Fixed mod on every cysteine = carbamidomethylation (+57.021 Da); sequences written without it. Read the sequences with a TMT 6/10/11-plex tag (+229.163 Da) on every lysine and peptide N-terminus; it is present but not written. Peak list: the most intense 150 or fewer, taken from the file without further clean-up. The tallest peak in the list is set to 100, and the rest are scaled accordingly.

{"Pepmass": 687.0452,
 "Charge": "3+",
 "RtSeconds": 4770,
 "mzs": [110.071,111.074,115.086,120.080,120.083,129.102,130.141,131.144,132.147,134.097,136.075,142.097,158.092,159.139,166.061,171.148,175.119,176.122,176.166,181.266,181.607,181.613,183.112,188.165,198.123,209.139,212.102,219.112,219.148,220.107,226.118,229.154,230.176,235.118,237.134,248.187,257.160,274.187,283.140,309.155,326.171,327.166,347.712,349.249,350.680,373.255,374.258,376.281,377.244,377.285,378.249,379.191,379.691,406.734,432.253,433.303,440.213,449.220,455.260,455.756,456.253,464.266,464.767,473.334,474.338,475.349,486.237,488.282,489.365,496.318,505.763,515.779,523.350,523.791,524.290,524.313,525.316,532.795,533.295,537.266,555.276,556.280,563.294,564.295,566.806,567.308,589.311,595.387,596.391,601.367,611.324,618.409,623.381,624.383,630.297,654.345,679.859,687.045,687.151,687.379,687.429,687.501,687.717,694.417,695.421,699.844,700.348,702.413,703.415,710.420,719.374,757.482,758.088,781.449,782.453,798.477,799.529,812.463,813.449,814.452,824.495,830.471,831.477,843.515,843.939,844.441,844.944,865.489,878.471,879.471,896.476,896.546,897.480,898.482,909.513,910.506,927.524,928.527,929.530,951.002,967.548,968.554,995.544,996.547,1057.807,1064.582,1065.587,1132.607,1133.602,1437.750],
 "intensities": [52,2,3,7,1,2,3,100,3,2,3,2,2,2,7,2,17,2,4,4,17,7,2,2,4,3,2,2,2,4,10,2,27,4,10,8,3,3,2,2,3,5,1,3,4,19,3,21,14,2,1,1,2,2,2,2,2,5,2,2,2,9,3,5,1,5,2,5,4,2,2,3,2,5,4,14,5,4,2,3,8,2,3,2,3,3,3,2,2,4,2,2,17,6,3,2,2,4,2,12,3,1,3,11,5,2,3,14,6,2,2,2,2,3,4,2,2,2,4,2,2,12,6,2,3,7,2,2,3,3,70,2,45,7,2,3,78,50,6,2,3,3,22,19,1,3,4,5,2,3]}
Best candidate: FFVASDVHPQTLDVVR
Confidence in the match: high, 99%
Backbone bonds with an ion: 15 of 15 | Source protein: Glycine dehydrogenase (decarboxylating) (gcvP, Q8XD33) | Organism: Escherichia coli | Neutral mass: 2058.114 Da | Order not fixed by the main ion series: none
Ion assignments:
H immonium: 110.071
H immonium iso1: 111.074
F immonium: 120.080
reporter: 130.141
reporter: 131.144
reporter iso1: 132.147
y1-NH3: 158.092
y1: 175.119
y1 iso1: 176.122
internal-PQ-CO: 198.123
internal-VH-CO: 209.139
internal-PQ: 226.118
internal-HP: 235.118
internal-VH: 237.134
y2-NH3: 257.160
y2: 274.187
internal-PQT-H2O: 309.155
internal-PQT: 327.166
a1: 349.249
y3: 373.255
y3 iso1: 374.258
b1: 377.244
b1 iso1: 378.249
y7-H2O 2+: 406.734
y8-H2O 2+: 455.260
y8-NH3 2+: 455.756
y8 2+: 464.266
y8 2+ iso1: 464.767
y4: 488.282
a2: 496.318
y9-H2O 2+: 523.791
y9-H2O 2+ iso1: 524.290
b2: 524.313
b2 iso1: 525.316
y9 2+: 532.795
y9 2+ iso1: 533.295
internal-PQTLD: 555.276
internal-PQTLD iso1: 556.280
b8 2+: 566.806
b8 2+ iso1: 567.308
a3: 595.387
a3 iso1: 596.391
y5: 601.367
b3: 623.381
b3 iso1: 624.383
internal-PQTLDV: 654.345
p 3+: 687.045
b4: 694.417
b4 iso1: 695.421
y6: 702.413
y6 iso1: 703.415
b5: 781.449
y7-H2O: 812.463
y7-NH3: 813.449
y7-NH3 iso1: 814.452
y7: 830.471
y7 iso1: 831.477
b13 2+: 843.939
b6-H2O: 878.471
b6-H2O iso1: 879.471
b6: 896.476
b6 iso1: 897.480
b6 iso2: 898.482
y8-H2O: 909.513
y8-NH3: 910.506
y8: 927.524
y8 iso1: 928.527
y8 iso2: 929.530
a7: 967.548
a7 iso1: 968.554
b7: 995.544
b7 iso1: 996.547
y9: 1064.582
y9 iso1: 1065.587
b8: 1132.607
b8 iso1: 1133.602

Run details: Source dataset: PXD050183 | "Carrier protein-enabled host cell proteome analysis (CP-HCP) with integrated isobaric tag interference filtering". organism=Escherichia coli. Sample details: strain: DH5-alpha; material: cell lysate digest; medium: LB broth. The peptides result from digestion with trypsin. Instrument = Orbitrap Fusion; fragmentation = HCD.